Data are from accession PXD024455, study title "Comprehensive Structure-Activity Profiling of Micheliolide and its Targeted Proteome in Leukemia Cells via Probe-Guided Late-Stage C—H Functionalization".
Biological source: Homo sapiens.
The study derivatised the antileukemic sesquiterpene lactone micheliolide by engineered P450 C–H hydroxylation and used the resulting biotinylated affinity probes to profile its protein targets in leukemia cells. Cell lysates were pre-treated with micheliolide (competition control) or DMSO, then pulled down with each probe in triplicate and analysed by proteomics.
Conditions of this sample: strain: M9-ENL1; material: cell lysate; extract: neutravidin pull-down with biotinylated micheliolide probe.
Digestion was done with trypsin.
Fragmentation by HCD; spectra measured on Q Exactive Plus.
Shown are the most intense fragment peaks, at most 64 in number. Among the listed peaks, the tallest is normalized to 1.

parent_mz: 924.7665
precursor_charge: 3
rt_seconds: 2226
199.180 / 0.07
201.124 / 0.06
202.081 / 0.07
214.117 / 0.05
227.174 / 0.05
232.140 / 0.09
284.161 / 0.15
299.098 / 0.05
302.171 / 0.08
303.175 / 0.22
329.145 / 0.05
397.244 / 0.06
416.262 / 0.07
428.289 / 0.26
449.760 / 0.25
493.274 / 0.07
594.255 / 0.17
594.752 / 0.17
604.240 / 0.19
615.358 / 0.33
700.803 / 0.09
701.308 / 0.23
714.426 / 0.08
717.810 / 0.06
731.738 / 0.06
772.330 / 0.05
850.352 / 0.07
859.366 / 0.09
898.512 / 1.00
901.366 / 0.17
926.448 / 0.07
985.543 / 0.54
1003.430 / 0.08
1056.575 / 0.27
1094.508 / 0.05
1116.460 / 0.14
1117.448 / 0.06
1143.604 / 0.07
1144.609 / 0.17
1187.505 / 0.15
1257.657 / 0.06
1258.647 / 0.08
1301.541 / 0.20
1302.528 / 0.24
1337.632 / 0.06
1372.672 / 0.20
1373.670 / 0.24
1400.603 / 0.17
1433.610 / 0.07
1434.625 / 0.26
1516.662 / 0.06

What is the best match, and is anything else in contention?
1. (+42.01)-M(+15.99)EERPAETNANVDNSASPSVAQLAGR, 99%

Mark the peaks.
mz,ion
898.512,y9
985.543,y10
615.358,y6
1056.575,y11
449.760,y9 2+
1373.670,y14 iso1
303.175,y3
1372.672,y14
1301.541,b11
604.240,b4
594.752,b10 2+ iso1
901.366,b7
1400.603,b12
594.255,b10 2+
1187.505,b10
284.161,int(PSV)
1116.460,b9
700.803,b12 2+
232.140,y2
714.426,y7
1143.604,y12
493.274,y10 2+
850.352,b15-NH3 2+
416.262,y4
202.081,int(NS)
1257.657,y13
214.117,int(NV)
772.330,b6
329.145,int(NVD)

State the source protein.
CapZ-interacting protein (RCSD1, Q6JBY9), residues 1 to 26.

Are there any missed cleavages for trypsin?
No site was missed.